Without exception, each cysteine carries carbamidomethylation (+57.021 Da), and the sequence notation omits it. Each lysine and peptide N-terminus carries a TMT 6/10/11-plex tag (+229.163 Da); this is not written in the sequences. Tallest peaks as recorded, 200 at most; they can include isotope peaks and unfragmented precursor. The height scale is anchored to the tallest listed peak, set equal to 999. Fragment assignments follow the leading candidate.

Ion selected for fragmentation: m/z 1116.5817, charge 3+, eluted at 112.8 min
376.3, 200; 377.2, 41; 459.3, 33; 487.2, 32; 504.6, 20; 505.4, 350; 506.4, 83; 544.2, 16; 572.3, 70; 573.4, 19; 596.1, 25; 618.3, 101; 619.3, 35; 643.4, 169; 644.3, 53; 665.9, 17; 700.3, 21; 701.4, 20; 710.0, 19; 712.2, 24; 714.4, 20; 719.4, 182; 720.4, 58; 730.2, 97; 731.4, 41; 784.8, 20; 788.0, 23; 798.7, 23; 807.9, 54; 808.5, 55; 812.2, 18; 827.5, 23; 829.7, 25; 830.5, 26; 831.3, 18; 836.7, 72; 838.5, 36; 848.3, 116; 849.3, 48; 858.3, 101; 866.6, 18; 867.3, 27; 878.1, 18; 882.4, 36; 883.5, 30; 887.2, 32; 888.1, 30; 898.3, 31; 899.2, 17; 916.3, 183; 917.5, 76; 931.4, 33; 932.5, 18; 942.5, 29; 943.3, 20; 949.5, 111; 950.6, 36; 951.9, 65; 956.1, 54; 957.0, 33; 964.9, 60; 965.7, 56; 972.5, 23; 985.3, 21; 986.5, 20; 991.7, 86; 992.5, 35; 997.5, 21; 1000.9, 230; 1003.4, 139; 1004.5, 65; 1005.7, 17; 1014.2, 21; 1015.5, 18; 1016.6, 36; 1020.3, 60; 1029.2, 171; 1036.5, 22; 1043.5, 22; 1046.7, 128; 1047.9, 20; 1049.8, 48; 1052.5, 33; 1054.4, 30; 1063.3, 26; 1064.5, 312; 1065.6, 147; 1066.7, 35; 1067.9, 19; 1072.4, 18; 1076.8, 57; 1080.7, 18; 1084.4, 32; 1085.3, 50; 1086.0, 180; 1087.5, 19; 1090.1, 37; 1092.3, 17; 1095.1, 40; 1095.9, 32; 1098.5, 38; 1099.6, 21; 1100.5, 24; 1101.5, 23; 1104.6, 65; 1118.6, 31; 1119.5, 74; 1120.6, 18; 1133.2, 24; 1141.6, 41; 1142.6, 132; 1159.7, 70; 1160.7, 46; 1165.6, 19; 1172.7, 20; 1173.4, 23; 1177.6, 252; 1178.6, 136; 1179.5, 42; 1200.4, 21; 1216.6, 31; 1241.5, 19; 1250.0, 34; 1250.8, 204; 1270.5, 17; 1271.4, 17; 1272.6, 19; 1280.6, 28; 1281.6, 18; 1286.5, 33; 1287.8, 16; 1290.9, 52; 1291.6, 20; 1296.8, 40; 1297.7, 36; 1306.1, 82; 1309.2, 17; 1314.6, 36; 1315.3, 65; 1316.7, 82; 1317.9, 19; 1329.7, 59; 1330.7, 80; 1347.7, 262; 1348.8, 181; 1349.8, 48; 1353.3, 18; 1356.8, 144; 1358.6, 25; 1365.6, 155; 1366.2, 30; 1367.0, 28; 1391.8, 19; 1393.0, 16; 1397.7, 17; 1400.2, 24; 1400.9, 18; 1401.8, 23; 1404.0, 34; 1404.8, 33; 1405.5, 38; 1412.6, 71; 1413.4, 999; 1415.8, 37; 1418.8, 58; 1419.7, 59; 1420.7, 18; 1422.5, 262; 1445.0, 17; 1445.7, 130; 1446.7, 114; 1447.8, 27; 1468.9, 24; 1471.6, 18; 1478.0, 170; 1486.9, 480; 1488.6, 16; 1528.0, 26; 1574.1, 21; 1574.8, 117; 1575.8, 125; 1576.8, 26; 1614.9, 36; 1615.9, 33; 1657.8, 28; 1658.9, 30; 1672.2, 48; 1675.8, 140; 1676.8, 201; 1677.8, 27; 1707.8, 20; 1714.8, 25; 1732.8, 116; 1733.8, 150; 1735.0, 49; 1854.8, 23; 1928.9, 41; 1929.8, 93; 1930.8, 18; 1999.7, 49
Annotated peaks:
y1: 376.3
y2: 505.4
y3: 618.3
y4: 719.4
y5: 848.3
y6: 949.5
y7: 1064.5
y8: 1177.6
y9: 1290.9
y10: 1347.7
y11: 1418.8
y13: 1614.9
b2: 459.3
b3: 572.3
b4: 643.4
b5: 730.2
b6: 916.3
b7: 1003.4
b8: 1118.6
b10: 1316.7
b11: 1445.7
b12: 1574.8
b13: 1675.8
b14: 1732.8
b16: 1928.9
b17^2+: 1000.9
b18^2+: 1029.2
b19^2+: 1086.0
b20^2+: 1142.6
b24^2+: 1365.6
y8-H2O: 1159.7
y10-H2O: 1329.7
y10-NH3: 1330.7
b17-H2O^2+: 991.7
y1 13C: 377.2
y2 13C: 506.4
b3 13C: 573.4
y3 13C: 619.3
b4 13C: 644.3
y4 13C: 720.4
b5 13C: 731.4
y5 13C: 849.3
b6 13C: 917.5
y6 13C: 950.6
b7 13C: 1004.5
y7 13C: 1065.6
y8 13C: 1178.6
b10 13C: 1317.9
y10 13C: 1348.8
y11 13C: 1419.7
b11 13C: 1446.7
b12 13C: 1575.8
y13 13C: 1615.9
b14 13C: 1733.8
First choice: TQLASWSDPTEETGPVAGILDTETLEK with an M+1 precursor (confidence 45%); or TQ[Deamidated]LASWSDPTEETGPVAGILDTETLEK (confidence 25%)
Measured neutral mass: 3346.723 Da (M+1 peak)

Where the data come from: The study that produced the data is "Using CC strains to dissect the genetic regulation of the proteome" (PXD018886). Organism: Mus musculus. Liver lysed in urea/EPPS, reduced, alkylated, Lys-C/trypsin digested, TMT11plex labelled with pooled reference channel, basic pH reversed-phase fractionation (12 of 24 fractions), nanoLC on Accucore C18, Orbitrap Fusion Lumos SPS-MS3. Cleavage enzyme: trypsin. Fragmentation: CID; instrument: Orbitrap Fusion Lumos. MS2 resolution: low (0.5 m/z tolerance).